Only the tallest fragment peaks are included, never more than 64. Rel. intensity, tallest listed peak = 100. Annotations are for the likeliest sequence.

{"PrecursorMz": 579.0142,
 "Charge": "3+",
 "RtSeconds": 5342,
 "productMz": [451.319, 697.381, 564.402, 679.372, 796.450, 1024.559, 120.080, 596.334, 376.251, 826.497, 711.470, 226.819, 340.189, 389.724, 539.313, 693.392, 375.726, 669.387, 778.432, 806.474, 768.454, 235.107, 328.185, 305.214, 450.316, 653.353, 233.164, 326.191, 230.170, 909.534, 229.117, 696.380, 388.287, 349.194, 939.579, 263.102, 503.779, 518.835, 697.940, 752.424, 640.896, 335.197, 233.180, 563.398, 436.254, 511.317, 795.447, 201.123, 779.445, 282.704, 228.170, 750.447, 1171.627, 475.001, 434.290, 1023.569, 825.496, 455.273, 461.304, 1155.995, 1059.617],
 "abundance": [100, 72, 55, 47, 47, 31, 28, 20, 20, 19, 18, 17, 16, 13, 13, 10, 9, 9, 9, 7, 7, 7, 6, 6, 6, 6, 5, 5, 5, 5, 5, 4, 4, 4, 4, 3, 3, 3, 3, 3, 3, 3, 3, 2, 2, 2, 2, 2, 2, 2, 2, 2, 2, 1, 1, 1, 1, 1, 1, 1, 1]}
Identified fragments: 120.080 immonium F; 201.123 int TV; 229.117 int LD; 235.107 int DF-28; 263.102 int DF; 282.704 y2^2; 305.214 intact tag; 328.185 int VLD; 376.251 b1; 434.290 y1-17; 451.319 y1; 511.317 a2; 539.313 b2; 564.402 y2; 596.334 b3; 669.387 a4; 679.372 b4-18; 697.381 b4; 711.470 y3; 768.454 a5; 796.450 b5; 826.497 y4; 909.534 b6; 939.579 y5; 1024.559 b7; 1171.627 b8
Likeliest peptide: [TMTpro]-AYGTVLDFLK[TMTpro], 99%
Formula: C70[13C]14H133N13[15N]4O21; Theoretical neutral mass: 1734.0213 Da; Mass error: -0.3 ppm; Share of listed intensity explained: 77%; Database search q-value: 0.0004; Source protein: 2-succinyl-5-enolpyruvyl-6-hydroxy-3-cyclohexene-1-carboxylate synthase (menD, Q6MHQ6); Residues: 211-220; Organism: Bdellovibrio bacteriovorus; Precursor neutral mass: 1734.021 Da

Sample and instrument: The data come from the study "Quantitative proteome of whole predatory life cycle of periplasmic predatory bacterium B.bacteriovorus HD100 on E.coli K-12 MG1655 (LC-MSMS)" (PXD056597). The sample derives from Bdellovibrio bacteriovorus HD100. The sample: strain: HD100 and K-12 MG1655; material: cell pellet; genotype: wild type; medium: Ca/HEPES buffer. Proteins were subjected to digestion with trypsin. The spectra were recorded on Orbitrap Fusion Lumos.